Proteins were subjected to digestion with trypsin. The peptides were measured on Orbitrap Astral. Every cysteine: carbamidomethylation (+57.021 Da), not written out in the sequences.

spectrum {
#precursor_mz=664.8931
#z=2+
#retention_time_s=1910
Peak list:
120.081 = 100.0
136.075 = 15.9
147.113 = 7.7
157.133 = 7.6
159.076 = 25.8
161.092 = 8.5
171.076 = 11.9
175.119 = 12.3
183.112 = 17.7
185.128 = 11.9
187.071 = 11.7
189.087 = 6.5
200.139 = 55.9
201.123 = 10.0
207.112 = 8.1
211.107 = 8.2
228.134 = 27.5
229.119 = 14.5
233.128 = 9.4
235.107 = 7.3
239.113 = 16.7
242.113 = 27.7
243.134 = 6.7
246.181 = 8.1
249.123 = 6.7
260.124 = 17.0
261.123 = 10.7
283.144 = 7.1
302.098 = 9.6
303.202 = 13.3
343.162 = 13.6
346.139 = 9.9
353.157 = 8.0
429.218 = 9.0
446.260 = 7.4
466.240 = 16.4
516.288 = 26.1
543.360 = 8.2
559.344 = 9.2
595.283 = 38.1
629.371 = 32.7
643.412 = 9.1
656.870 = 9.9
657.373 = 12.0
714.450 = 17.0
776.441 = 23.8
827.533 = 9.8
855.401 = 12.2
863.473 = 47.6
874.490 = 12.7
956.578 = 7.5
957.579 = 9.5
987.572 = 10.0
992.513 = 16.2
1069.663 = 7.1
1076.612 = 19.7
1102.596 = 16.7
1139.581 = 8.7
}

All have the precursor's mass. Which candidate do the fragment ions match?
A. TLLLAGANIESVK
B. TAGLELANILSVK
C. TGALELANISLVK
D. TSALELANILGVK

Option: D; peptide: TSALELANILGVK.

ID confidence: 0.99
Ions assigned: 147.113 is y1, 161.092 is a2, 171.076 is b2-H2O, 189.087 is b2, 242.113 is b3-H2O, 246.181 is y2, 260.124 is b3, 303.202 is y3, 643.412 is y6, 714.450 is y7, 827.533 is y8, 956.578 is y9, 1069.663 is y10
Probable second peptide in the scan: THNLEPYFESFINNLR [z=3] - 175.119 is y1, 239.113 is b2, 353.157 is b3, 466.240 is b4, 516.288 is y4, 595.283 is b5, 629.371 is y5, 776.441 is y6, 855.401 is b7, 863.473 is y7, 992.513 is y8, 1139.581 is y9